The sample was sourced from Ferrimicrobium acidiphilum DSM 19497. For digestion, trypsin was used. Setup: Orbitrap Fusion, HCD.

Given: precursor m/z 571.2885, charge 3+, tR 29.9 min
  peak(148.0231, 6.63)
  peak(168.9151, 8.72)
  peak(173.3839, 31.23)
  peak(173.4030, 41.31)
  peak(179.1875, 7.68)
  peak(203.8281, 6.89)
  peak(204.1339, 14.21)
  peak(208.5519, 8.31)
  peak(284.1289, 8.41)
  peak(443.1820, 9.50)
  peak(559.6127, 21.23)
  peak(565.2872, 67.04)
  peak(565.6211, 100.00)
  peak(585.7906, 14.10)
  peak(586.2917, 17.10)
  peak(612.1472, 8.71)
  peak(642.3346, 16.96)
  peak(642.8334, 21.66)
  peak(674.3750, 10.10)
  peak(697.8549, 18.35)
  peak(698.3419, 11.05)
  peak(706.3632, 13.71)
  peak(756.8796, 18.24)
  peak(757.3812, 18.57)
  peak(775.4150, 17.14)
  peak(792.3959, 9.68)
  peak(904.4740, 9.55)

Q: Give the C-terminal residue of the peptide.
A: It is lysine (K).

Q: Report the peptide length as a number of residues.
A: A total of 15 residues.

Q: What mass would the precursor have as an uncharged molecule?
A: Multiplying (m/z − 1.00728) by 3 gives a neutral mass of 1710.844 Da.

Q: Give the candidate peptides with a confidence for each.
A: QATQIEHETEVLQ(+0.98)GK
Confidence in the match: strong

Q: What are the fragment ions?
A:
204.1339: y2
284.1289: b3-NH3
565.2872: p-H2O(3+)
565.6211: p-NH3(3+)
585.7906: y10(2+)
586.2917: y10(2+) iso1
642.3346: y11(2+)
642.8334: y11(2+) iso1
674.3750: y6
697.8549: y12-NH3(2+)
706.3632: y12(2+)
756.8796: y13(2+)
757.3812: y13(2+) iso1
775.4150: y7
792.3959: y14(2+)
904.4740: y8

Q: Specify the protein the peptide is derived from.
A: Putative zinc ribbon domain protein (FEAC_15470, A0A0D8FU14), residues 86 to 100.

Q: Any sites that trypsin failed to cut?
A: Missed cleavages: none.

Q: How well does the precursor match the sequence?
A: Error +0.7 ppm vs. calculated m/z 571.2881.